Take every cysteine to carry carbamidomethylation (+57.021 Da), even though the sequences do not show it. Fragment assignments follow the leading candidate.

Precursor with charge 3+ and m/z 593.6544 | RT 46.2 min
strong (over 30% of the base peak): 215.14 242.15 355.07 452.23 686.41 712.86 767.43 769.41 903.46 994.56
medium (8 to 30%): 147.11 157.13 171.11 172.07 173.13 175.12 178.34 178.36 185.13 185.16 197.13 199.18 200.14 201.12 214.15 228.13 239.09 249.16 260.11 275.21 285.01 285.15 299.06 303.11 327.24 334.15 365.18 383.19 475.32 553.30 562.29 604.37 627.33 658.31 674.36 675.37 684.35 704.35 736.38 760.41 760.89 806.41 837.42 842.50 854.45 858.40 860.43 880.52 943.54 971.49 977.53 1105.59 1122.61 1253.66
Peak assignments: 147.11 (y1), 171.11 (internal-GI), 172.07 (internal-GN), 173.13 (internal-TV-CO), 200.14 (internal-NL-CO), 201.12 (internal-TV), 214.15 (a3), 228.13 (internal-NL), 242.15 (b3), 260.11 (internal-MQ), 275.21 (y2), 285.15 (internal-LGN), 303.11 (internal-GNM), 475.32 (y4), 553.30 (y9-NH3^2), 604.37 (y5), 627.33 (y10^2), 684.35 (y11^2), 704.35 (y12-NH3^2), 712.86 (y12^2), 760.41 (y13-H2O^2), 760.89 (y13-NH3^2), 767.43 (y6), 769.41 (y13^2), 854.45 (y15^2), 880.52 (y7), 977.53 (y8-NH3), 994.56 (y8), 1105.59 (y9-NH3), 1122.61 (y9), 1253.66 (y10)
Assignment: AGILGNMQNLYETVKK (very strong)
PTMs: none; Theoretical neutral mass: 1777.9397 Da; Intensity explained: 57%; Protein: Nucleoid-associated protein At4g30620, chloroplastic (At4g30620, Q9M098); Position in protein: 68-83; Protein's organism: Arabidopsis thaliana; Observed mass: 1777.941 Da; Order not fixed by the main ion series: G2-I3, T13-V14

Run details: The sample derives from Arabidopsis thaliana. Protein digestion was performed with trypsin. Instrument: Orbitrap Fusion Lumos, HCD.